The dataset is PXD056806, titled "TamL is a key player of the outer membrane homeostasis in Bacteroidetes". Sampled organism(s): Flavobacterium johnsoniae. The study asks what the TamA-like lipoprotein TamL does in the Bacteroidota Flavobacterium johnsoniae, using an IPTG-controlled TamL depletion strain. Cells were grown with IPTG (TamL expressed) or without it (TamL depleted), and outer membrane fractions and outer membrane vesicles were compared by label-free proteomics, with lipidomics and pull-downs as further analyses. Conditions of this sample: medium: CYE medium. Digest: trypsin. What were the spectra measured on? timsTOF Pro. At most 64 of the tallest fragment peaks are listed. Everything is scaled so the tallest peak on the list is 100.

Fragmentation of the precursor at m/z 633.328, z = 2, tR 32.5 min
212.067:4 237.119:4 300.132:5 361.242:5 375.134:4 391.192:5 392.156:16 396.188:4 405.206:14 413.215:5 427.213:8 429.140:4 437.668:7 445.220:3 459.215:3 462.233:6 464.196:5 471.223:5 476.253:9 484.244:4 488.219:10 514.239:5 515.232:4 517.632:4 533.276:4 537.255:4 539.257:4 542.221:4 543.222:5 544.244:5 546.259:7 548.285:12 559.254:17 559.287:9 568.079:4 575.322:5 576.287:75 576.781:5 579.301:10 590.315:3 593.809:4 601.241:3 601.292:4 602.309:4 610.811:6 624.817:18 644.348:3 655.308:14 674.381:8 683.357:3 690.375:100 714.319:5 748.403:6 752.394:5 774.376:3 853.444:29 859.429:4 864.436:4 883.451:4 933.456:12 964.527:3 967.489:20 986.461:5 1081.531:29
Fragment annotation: 405.206 (y3) | 476.253 (y4) | 690.375 (y6) | 853.444 (y7) | 967.489 (y8) | 484.244 (y8^2) | 1081.531 (y9) | 576.781 (y10^2) | 413.215 (b4) | 576.287 (b5) | 459.215 (y4-NH3) | 559.287 (y5-H2O) | 396.188 (b4-NH3) | 559.254 (b5-NH3) | 548.285 (a5) | 624.817 (precursor-NH3^2) | 300.132 (int ANN) | 392.156 (int NNY)
Candidates:
#1 LANNYITATER	almost certain
Mods: none | Chemical formula: C54H88N16O19 | Theoretical neutral mass: 1264.6412 Da | Species: Flavobacterium johnsoniae | Neutral mass: 1264.641 Da